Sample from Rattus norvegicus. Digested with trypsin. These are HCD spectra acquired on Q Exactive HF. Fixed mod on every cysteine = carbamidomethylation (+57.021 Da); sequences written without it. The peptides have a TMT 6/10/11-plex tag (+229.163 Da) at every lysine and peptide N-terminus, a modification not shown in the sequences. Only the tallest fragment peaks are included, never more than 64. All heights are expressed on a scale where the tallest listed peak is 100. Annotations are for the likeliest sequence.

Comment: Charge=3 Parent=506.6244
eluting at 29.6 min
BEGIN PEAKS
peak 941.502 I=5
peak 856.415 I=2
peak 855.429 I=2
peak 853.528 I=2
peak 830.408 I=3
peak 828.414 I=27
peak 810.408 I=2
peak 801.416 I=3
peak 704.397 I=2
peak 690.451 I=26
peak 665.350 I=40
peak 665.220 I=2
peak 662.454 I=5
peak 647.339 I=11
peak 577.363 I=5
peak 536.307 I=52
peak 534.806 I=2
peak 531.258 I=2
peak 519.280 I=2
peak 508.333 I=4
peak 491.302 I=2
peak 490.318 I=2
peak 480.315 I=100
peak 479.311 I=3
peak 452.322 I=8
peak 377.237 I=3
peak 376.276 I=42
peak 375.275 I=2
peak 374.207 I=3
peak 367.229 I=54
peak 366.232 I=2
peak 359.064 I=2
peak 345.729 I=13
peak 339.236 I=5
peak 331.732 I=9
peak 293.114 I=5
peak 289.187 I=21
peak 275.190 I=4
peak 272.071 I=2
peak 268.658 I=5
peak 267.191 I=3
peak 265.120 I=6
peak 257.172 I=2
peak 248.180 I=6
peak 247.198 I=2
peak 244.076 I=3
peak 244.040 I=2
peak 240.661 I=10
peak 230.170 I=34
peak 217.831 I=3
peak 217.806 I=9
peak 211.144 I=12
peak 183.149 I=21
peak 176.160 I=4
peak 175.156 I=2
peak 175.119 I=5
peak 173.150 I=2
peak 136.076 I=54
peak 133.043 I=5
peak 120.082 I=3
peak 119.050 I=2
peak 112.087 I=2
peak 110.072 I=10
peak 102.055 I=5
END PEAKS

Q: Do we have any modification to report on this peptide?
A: No modification to report.

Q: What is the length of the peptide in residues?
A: The peptide has 8 residues.

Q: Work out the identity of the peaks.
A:
- imm E, 102.055
- imm H, 110.072
- imm C(cam), 133.043
- imm Y, 136.076
- int IP-CO, 183.149
- int IP, 211.144
- tag ion, 230.170
- b2++, 240.661
- int YE-CO, 265.120
- y2++, 268.658
- b3++, 289.187
- int YE, 293.114
- a1, 339.236
- b4++, 345.729
- b1, 367.229
- int PLY, 374.207
- y1, 376.276
- a2, 452.322
- b2, 480.315
- y2-NH3, 519.280
- y2, 536.307
- b3, 577.363
- y3-H2O, 647.339
- a4, 662.454
- y3, 665.350
- b4, 690.451
- y4-H2O, 810.408
- y4, 828.414
- y5, 941.502

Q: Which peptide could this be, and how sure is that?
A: HIPLYECK, probability 0.99

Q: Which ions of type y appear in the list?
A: y1, y2, y3, y4 and y5.